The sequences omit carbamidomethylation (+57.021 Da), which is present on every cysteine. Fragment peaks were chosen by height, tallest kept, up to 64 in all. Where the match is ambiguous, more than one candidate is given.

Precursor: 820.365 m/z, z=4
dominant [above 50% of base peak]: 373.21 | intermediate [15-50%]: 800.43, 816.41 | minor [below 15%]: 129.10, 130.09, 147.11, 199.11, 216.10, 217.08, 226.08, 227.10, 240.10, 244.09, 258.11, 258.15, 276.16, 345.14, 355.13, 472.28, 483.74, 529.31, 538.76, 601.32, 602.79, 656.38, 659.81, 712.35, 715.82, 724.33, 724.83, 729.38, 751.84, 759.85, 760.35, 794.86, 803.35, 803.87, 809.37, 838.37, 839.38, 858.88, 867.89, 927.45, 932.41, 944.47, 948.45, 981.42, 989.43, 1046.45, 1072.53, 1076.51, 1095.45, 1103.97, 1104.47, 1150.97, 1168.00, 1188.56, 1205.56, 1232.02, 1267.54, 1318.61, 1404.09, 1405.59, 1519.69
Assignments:
  129.10 y(1)-H2O
  130.09 y(1)-NH3
  147.11 y(1)
  199.11 int. PE-CO
  216.10 int. QS
  217.08 int. SE
  226.08 int. NE-H2O
  227.10 int. PE
  240.10 int. EQ-H2O
  244.09 int. NE
  258.11 int. EQ
  258.15 y(2)-H2O
  276.16 y(2)
  345.14 int. SQE
  373.21 y(3)
  472.28 y(4)
  538.76 b(8)^2
  601.32 y(5)
  602.79 b(9)^2
  656.38 b(5)
  659.81 b(10)^2
  712.35 y(6)-NH3
  715.82 b(11)-NH3^2
  724.33 b(11)^2
  724.83 b(11)^2 M+1
  729.38 y(6)
  759.85 b(12)^2
  760.35 b(12)^2 M+1
  794.86 b(13)-NH3^2
  816.41 y(7)
  858.88 b(14)-H2O^2
  867.89 b(14)^2
  927.45 y(8)-NH3
  932.41 b(15)^2
  944.47 y(8)
  948.45 b(7)
  989.43 b(16)^2
  1046.45 b(17)^2
  1072.53 y(9)
  1076.51 b(8)
  1095.45 b(18)-NH3^2
  1103.97 b(18)^2
  1104.47 b(18)^2 M+1
  1168.00 b(19)^2
  1232.02 b(20)^2
  1318.61 b(10)
  1404.09 b(23)^2
ID: RKELEM(diox)EQQNEASEENNDQQSQEVPEK
ID confidence: 0.85
Alternative assignments: none of these (confidence 0.15)
PTMs: dioxidation on M6
Calculated monoisotopic mass: 3277.4277 Da
Cleavages seen: 20 of 26
Source protein: Histone-lysine N-methyltransferase SETD5 (SETD5, Q9C0A6)
Residues whose order the peaks leave open: R1-E5, M6-E7, S13-E14

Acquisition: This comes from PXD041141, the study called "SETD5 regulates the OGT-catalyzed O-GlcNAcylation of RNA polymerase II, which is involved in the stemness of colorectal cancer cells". Source organism: Homo sapiens. The sample: strain: HEK293T; material: cells, anti-FLAG immunoprecipitate (SETD5 gel band); genotype: Flag-SETD5 and OGT overexpression; treatment: Thiamet-G (OGA inhibitor); extract: anti-FLAG immunoprecipitation, in-gel tryptic digest. Protein cleavage by trypsin. The fragmentation method was HCD, and the measurements were made on Orbitrap Fusion Lumos.